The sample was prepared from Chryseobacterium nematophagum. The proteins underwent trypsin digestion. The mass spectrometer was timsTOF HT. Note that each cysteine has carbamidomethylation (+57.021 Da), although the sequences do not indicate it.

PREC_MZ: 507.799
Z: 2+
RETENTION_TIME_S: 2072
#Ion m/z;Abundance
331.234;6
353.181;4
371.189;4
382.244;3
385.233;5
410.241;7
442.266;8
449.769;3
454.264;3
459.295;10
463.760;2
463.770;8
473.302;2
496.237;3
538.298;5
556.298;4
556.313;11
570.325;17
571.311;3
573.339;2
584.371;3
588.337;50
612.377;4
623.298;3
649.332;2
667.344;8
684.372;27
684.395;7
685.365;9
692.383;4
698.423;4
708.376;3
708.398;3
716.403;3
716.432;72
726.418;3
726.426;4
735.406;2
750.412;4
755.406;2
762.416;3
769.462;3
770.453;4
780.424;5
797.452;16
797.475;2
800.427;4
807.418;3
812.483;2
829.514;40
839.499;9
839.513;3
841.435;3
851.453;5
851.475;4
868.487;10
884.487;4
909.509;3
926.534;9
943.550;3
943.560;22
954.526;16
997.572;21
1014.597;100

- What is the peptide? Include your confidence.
  ANLKEQLAK (0.99)

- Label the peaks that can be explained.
  y3 = 331.234, b4-NH3 = 410.241, y4-NH3 = 442.266, y4 = 459.295, y8-NH3^2+ = 463.770, b5-H2O = 538.298, b5 = 556.313, y5-H2O = 570.325, y5-NH3 = 571.311, y5 = 588.337, b6-NH3 = 667.344, b6 = 684.372, y6-H2O = 698.423, y6 = 716.432, a7 = 769.462, b7-NH3 = 780.424, b7 = 797.452, y7-NH3 = 812.483, y7 = 829.514, b8-NH3 = 851.453, b8 = 868.487, y8-NH3 = 926.534, y8 = 943.560, precursor = 1014.597